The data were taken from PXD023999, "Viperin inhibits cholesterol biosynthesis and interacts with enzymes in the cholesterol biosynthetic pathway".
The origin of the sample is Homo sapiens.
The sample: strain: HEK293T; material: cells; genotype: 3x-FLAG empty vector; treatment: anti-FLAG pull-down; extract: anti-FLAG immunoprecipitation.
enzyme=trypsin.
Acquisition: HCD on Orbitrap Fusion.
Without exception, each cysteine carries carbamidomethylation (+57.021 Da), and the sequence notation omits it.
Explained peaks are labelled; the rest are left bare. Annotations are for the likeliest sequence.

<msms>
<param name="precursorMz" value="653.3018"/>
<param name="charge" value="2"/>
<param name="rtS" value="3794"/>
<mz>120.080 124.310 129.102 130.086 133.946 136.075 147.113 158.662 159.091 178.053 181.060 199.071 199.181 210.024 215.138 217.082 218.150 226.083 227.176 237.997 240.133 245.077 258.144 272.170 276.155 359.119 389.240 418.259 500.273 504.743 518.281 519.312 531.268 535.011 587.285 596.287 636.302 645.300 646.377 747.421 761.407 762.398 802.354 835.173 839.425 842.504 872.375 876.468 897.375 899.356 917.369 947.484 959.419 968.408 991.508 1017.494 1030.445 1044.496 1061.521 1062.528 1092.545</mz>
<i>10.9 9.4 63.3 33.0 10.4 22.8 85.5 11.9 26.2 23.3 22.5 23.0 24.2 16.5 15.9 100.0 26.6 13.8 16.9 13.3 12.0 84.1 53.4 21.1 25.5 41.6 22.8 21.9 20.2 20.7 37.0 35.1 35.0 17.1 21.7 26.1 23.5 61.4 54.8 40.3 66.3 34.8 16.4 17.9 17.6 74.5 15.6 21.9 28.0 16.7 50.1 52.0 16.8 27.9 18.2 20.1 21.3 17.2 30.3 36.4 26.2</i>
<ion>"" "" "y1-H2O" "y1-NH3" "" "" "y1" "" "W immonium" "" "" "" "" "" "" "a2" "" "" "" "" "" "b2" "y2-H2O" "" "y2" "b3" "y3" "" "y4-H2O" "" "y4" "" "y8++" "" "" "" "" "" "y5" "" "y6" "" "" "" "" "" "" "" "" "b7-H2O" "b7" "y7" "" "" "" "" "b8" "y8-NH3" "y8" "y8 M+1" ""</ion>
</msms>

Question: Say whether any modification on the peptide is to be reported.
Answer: Nope.

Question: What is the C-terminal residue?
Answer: K (lysine).

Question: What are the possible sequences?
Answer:
  DENWDKEIEK: 0.99

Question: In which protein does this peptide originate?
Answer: Synapse-associated protein 1 (SYAP1, Q96A49), residues 337 to 346.

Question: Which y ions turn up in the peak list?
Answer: y1, y2, y3, y4, y5, y6, y7 and y8.

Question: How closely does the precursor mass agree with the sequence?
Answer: We calculate m/z 653.3015, so the error is +0.4 ppm.

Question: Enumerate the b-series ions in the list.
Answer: b2, b3, b7 and b8.